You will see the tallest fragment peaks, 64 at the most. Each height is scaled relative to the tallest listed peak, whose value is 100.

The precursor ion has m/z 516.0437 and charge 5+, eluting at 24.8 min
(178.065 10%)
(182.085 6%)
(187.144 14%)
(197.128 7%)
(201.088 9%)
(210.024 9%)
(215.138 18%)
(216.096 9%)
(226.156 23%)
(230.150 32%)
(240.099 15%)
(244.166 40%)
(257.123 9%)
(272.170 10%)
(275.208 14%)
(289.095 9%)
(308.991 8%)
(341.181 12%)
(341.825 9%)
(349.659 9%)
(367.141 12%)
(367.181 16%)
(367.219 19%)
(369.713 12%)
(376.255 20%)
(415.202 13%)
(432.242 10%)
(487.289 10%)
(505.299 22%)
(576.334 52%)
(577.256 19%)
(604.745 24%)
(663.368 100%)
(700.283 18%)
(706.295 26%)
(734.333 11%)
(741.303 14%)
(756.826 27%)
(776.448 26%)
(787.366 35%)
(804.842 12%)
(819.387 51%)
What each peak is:
mz,ion
275.21,y2
376.26,y3
505.30,y4
576.33,y5
663.37,y6
776.45,y7
700.28,b12++
756.83,b13++
487.29,y4-H2O
Hits:
- SSQQEESKEHNDLC(cam)QLSAETKK: 0.90
PTMs: carbamidomethylation on C14
Molecular formula: C103H170N32O43S
Precursor mass error: +0.0 ppm
Share of listed intensity explained: 35%
Bond coverage: 8 of 21
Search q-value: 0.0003
Source protein: Coilin (COIL, Q8RWK8)
Protein's organism: Arabidopsis thaliana
Precursor neutral mass: 2575.182 Da

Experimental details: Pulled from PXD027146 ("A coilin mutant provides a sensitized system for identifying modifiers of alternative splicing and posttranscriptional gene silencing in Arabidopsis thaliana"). Sample source (organism): Arabidopsis thaliana. Experimental condition: strain: Col-0; material: seedlings; time: 2 weeks old. Proteolysis was carried out with trypsin. Fragment spectra were generated by HCD and measured on Q Exactive.